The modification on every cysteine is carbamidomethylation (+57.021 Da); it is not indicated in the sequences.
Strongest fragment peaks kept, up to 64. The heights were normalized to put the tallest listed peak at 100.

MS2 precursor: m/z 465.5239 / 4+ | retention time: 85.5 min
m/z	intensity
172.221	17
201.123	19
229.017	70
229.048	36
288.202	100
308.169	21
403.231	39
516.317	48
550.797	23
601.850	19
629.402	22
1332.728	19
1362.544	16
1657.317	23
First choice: VAHLDIKPENLLIDLR - probable
Calculated mass: 1858.0676 Da | Bonds covered: 5 of 15 | From protein: Kalirin (KALRN, O60229) | Species: Homo sapiens | Measured neutral mass: 1858.066 Da | Order not fixed by the main ion series: V1-H3, L4-L11, L15-R16
Fragment ions: y2 288.202, y4 516.317, y3 403.231, b10-NH3 2+ 550.797, y5 629.402, b3 308.169

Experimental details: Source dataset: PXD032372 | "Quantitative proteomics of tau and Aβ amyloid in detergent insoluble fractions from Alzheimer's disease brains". The sample was taken from Homo sapiens. Sample details: material: frontal cortex; clinical group: Alzheimer's disease. Cleaved with trypsin. Spectra from Orbitrap Eclipse, fragmentation method HCD.